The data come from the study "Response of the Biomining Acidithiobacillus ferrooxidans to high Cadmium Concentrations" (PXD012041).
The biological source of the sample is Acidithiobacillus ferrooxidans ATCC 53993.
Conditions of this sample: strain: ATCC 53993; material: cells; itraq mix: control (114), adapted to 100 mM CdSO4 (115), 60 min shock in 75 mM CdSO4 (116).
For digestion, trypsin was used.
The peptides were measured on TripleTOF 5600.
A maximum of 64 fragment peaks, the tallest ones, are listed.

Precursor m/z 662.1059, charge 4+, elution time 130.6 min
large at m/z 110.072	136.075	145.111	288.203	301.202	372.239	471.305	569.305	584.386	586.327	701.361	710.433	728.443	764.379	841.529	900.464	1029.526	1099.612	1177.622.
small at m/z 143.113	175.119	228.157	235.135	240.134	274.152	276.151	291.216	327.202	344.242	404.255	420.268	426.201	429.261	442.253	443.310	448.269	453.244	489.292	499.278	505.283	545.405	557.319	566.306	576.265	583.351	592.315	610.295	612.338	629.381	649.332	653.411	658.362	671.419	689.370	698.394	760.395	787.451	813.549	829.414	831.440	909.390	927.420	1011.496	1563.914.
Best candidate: [iTRAQ4plex]-FGVGSGDYQAVALHPGASGTLLDLR
P(correct): 90%
Share of listed intensity explained: 27%; Bond coverage: 10 of 24; From protein: UDP-N-acetylmuramoyl-L-alanyl-D-glutamate--2,6-diaminopimelate ligase (murE, A0A2W1K6V8); Order taken from the database: G2-V3, Q9-H14, P15-D23
Assigned peaks: imm H 110.072 | imm Y 136.075 | cleaved tag 145.111 | y1 175.119 | y2 288.203 | a3 420.268 | b3 448.269 | y4-NH3 499.278 | b4 505.283 | b5 592.315 | b6 649.332 | b7 764.379 | y16-NH3²⁺ 787.451 | b8 927.420 | y11 1099.612 | y24²⁺ 1177.622